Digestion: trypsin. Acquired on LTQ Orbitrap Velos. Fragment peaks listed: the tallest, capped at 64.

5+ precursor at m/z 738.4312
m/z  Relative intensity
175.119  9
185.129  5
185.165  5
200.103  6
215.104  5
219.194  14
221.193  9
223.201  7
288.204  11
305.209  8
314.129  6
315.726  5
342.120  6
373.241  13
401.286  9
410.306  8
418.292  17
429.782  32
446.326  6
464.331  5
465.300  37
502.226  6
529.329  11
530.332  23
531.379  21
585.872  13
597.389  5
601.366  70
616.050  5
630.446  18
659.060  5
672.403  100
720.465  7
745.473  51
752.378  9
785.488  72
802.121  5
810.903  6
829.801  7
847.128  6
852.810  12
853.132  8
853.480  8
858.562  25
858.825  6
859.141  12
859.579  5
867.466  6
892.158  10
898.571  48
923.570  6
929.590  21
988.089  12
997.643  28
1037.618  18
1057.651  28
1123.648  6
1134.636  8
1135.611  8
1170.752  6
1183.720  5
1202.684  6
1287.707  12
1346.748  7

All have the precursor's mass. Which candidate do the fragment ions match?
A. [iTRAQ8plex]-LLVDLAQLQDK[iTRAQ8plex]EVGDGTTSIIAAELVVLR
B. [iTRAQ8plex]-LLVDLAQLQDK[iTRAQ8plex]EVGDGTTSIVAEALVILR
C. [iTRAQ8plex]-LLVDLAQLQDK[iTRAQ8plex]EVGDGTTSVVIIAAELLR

Best fit: C
b and y ion matches: 16 for A, 17 for B and 23 for C.

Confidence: almost certain
Assignments:
y1: 175.12
y2: 288.20
y3: 401.29
y4: 530.33
y5: 601.37
y6: 672.40
y7: 785.49
y8: 898.57
y9: 997.64
y11: 1183.72
b1: 418.29
b2: 531.38
b3: 630.45
b4: 745.47
b5: 858.56
b6: 929.59
b7: 1057.65
b8: 1170.75
b11^2: 923.57
b12^2: 988.09
b13^2: 1037.62
b15^2: 1123.65
b17^2: 1202.68
b19-H2O^2: 1287.71
int(LA): 185.13
int(AQ): 200.10
int(VD): 215.10